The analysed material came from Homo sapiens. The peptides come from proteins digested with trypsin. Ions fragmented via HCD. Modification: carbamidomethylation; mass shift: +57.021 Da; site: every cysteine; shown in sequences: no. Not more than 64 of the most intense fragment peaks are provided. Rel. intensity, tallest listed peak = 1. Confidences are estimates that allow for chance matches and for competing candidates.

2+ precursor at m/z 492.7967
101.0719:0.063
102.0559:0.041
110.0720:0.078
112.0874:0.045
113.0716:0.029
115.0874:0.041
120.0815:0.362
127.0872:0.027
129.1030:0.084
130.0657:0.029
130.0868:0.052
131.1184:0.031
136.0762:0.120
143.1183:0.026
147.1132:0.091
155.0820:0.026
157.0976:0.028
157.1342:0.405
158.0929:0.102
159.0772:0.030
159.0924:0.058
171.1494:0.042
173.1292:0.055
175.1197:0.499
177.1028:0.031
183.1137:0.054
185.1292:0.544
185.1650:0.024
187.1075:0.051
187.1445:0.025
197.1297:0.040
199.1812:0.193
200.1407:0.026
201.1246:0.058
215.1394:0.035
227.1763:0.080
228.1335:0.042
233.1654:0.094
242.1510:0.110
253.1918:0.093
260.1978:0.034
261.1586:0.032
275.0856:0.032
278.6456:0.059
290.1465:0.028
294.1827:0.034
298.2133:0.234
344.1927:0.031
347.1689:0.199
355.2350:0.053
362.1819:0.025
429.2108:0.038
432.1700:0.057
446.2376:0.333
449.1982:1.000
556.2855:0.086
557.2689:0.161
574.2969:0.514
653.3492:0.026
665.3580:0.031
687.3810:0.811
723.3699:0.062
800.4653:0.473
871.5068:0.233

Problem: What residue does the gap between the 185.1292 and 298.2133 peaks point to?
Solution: Subtraction gives 113.0841, which matches the residue mass of leucine or isoleucine (L/I) (113.0841).

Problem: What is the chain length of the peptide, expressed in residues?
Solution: The peptide has 9 residues.

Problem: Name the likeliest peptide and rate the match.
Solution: LAILQVGN[+0.9840]R
Reliability: 0.99

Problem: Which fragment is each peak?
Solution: 101.0719 [imm Q]; 112.0874 [imm R-NH3]; 129.1030 [internal VG-CO]; 157.0976 [internal VG]; 157.1342 [a2]; 158.0929 [y1-NH3]; 175.1197 [y1]; 185.1292 [b2]; 199.1812 [internal IL-CO]; 200.1407 [internal QV-CO]; 227.1763 [internal IL]; 228.1335 [internal QV]; 242.1510 [internal LQ]; 290.1465 [y2]; 298.2133 [b3]; 344.1927 [y6 2+]; 347.1689 [y3]; 355.2350 [internal ILQ]; 429.2108 [y4-NH3]; 446.2376 [y4]; 557.2689 [y5-NH3]; 574.2969 [y5]; 687.3810 [y6]; 800.4653 [y7]; 871.5068 [y8]

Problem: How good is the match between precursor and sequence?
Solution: The calculated m/z comes out at 492.7955, for an error of +2.5 ppm.

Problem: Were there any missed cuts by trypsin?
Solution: Zero.

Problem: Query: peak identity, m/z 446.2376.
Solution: What appears at m/z 446.2376 is y4, namely the last 4 residues (VGNR), charge 1+.

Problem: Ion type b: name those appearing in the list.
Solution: b2 and b3.